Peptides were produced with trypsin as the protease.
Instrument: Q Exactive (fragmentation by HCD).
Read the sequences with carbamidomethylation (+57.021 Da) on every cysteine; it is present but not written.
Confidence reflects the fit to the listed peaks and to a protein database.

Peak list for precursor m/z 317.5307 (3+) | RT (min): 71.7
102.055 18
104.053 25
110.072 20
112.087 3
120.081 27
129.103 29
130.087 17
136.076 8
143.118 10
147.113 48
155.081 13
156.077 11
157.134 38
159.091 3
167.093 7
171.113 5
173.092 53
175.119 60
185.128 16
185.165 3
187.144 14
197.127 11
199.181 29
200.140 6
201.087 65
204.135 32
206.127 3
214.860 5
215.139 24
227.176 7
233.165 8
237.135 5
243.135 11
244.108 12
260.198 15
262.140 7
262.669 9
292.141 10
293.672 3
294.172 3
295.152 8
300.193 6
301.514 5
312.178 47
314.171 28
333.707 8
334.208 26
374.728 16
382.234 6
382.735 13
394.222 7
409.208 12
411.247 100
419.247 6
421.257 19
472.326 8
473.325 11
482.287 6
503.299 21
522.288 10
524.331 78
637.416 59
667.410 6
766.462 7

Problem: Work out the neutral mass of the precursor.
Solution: The value is 949.570 Da, the product of (m/z − 1.00728) and 3.

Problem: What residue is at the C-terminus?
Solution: R, arginine.

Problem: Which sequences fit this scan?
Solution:
1) IAELIVHR - 0.99

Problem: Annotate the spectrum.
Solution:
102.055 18 E immonium
104.053 25 unknown
110.072 20 H immonium
112.087 3 R-NH3 immonium
120.081 27 unknown
129.103 29 unknown
130.087 17 unknown
136.076 8 unknown
143.118 10 unknown
147.113 48 unknown
155.081 13 unknown
156.077 11 unknown
157.134 38 a2
159.091 3 unknown
167.093 7 unknown
171.113 5 unknown
173.092 53 AE-CO internal
175.119 60 y1
185.128 16 b2
185.165 3 unknown
187.144 14 unknown
197.127 11 unknown
199.181 29 LI-CO internal
200.140 6 unknown
201.087 65 AE internal
204.135 32 unknown
206.127 3 y3++
214.860 5 unknown
215.139 24 EL-CO internal
227.176 7 LI internal
233.165 8 unknown
237.135 5 VH internal
243.135 11 EL internal
244.108 12 unknown
260.198 15 unknown
262.140 7 unknown
262.669 9 y4++
292.141 10 unknown
293.672 3 unknown
294.172 3 unknown
295.152 8 y2-NH3
300.193 6 unknown
301.514 5 unknown
312.178 47 y2
314.171 28 b3
333.707 8 unknown
334.208 26 unknown
374.728 16 y6-H2O++
382.234 6 unknown
382.735 13 unknown
394.222 7 y3-NH3
409.208 12 unknown
411.247 100 y3
419.247 6 y7++
421.257 19 unknown
472.326 8 unknown
473.325 11 unknown
482.287 6 unknown
503.299 21 unknown
522.288 10 unknown
524.331 78 y4
637.416 59 y5
667.410 6 unknown
766.462 7 y6

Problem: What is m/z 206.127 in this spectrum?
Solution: The identity of the m/z 206.127 peak is y3++: the last 3 residues (VHR), charge 2+.

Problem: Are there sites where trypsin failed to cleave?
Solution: Missed cleavages: none.

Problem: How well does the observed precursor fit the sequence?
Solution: Calculated m/z 317.5309 implies an error of -0.7 ppm.